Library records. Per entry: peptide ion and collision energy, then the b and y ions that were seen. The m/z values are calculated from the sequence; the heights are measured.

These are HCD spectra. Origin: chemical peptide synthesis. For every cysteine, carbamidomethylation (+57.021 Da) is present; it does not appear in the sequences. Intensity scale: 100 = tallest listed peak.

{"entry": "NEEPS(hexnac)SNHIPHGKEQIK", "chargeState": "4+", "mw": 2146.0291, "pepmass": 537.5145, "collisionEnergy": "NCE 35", "mz_array": [936.526, 244.093, 373.135, 702.414, 147.113, 468.767, 694.376, 839.473, 1049.610, 420.240, 517.298, 260.197, 388.255, 650.860, 1186.669, 678.336], "intensity_array": [100, 56, 26, 20, 17, 14, 12, 8, 8, 7, 7, 4, 3, 3, 3, 2], "ion": ["y8", "b2", "b3", "y6", "y1", "y8²⁺", "y12²⁺", "y7", "y9", "y7²⁺", "y4", "y2", "y3", "y11²⁺", "y10", "y16³⁺"]}

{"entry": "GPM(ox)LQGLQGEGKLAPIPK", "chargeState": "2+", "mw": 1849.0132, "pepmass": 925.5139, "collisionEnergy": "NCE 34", "mz_array": [244.166, 1307.768, 302.117, 454.302, 1009.604, 415.201, 525.340, 1137.663, 823.540, 543.260, 1435.827, 147.113, 1250.747, 155.081, 1396.725, 638.424, 1548.911, 713.365, 1606.862, 600.281, 841.424, 357.250, 952.583, 1027.488, 1325.688, 718.417, 747.393, 774.959, 1212.604, 897.003], "intensity_array": [100, 37, 29, 26, 24, 17, 14, 13, 11, 10, 10, 9, 8, 7, 7, 6, 6, 5, 5, 4, 4, 3, 3, 3, 3, 2, 2, 2, 2, 1], "ion": ["y2", "y13", "b3", "y4", "y10", "b4", "y5", "y11", "y8", "b5", "y14", "y1", "y12", "b2", "b14", "y6", "y15", "b7", "b16", "b6", "b8", "y3", "y9", "b10", "b13", "y14²⁺", "b15²⁺", "y15²⁺", "b12", "y17²⁺"]}

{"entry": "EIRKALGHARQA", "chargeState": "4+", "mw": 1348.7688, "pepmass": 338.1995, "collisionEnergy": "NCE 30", "mz_array": [445.252, 374.215, 291.659, 320.170, 639.332, 376.712, 378.228, 369.888, 582.311, 412.230, 407.583, 476.278, 752.416], "intensity_array": [100, 44, 32, 29, 24, 19, 13, 11, 9, 8, 7, 5, 5], "ion": ["y4", "y3", "y5²⁺", "y6²⁺", "y6", "y7²⁺", "b10³⁺", "y10³⁺", "y5", "y8²⁺", "y11³⁺", "y9²⁺", "y7"]}